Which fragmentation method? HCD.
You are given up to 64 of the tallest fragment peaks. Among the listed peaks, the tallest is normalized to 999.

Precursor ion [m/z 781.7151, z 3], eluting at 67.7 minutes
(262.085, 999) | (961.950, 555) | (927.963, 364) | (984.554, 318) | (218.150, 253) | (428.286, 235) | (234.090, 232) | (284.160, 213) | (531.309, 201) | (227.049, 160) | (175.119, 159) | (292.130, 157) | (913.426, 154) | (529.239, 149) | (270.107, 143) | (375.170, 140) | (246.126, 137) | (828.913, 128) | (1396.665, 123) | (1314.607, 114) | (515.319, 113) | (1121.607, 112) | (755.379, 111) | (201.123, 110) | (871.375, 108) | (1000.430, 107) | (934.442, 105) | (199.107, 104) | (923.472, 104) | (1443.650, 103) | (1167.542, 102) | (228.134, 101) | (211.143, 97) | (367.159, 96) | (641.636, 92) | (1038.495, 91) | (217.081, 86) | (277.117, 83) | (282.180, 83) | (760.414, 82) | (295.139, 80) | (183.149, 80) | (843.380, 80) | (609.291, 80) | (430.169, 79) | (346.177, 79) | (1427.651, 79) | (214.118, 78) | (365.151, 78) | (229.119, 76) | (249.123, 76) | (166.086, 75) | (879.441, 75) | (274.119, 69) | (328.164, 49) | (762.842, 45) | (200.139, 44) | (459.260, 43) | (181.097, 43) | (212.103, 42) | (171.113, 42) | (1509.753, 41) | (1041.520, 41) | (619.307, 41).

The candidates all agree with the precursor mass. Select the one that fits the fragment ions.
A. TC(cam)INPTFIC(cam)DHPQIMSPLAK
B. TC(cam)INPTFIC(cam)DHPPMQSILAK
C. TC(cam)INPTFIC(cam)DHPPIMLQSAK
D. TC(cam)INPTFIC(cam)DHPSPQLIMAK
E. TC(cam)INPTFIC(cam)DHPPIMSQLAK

Answer: A
Ion types: b and y; matched: 14 for A, 12 for B, 12 for C, 12 for D and 12 for E.

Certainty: near certain
Explained peaks:
* 218.150 = y2
* 428.286 = y4
* 515.319 = y5
* 984.554 = y9
* 1121.607 = y10
* 1396.665 = y12
* 1509.753 = y13
* 755.379 = y13 2+
* 828.913 = y14 2+
* 879.441 = y15 2+
* 927.963 = y16 2+
* 1041.520 = y18 2+
* 262.085 = b2
* 375.170 = b3
* 200.139 = y2-H2O
* 201.123 = y2-NH3
* 234.090 = a2
* 171.113 = internal PT-CO
* 181.097 = internal PT-H2O
* 183.149 = internal PL-CO
* 199.107 = internal PT
* 211.143 = internal PL
* 212.103 = internal NP
* 228.134 = internal IN
* 246.126 = internal C(cam)I-CO
* 249.123 = internal TF
* 274.119 = internal C(cam)I
* 282.180 = internal PLA
* 328.164 = internal PTF-H2O
* 346.177 = internal PTF
* 459.260 = internal PTFI